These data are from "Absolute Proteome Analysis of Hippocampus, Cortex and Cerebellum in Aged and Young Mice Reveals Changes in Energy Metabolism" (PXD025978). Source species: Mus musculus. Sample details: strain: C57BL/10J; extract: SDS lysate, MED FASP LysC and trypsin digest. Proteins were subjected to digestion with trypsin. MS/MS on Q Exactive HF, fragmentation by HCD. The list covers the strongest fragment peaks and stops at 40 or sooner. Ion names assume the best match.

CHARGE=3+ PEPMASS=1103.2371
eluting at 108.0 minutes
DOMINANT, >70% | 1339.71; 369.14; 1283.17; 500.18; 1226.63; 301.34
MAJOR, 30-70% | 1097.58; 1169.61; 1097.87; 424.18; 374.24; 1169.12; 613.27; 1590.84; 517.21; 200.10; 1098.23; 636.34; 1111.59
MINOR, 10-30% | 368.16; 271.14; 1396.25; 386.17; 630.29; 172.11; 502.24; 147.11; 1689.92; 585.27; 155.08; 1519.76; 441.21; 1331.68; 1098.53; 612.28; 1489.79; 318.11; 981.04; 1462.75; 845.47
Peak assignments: 147.11: y1 | 374.24: y3 | 636.34: y5 | 1489.79: y13 | 1590.84: y14 | 1689.92: y15 | 845.47: y15^2+ | 981.04: y18^2+ | 1111.59: y20^2+ | 1169.12: y21^2+ | 1226.63: y22^2+ | 1283.17: y23^2+ | 1339.71: y24^2+ | 1396.25: y25^2+ | 200.10: b2 | 271.14: b3 | 386.17: b4 | 517.21: b5 | 630.29: b6 | 368.16: b4-H2O | 369.14: b4-NH3 | 500.18: b5-NH3 | 612.28: b6-H2O | 613.27: b6-NH3 | 172.11: a2 | 318.11: internal-ADM
Best hit: QAADMILLDDNFASIVTGVEEGRLIFDNLK [almost certain]
Formula: C146H235N37O48S
Theoretical neutral mass: 3306.6806 Da
Precursor mass error: +2.7 ppm
Residues whose order the peaks leave open: Q1-A2, N11-F12, A13-I15, G18-I25, F26-D27, N28-L29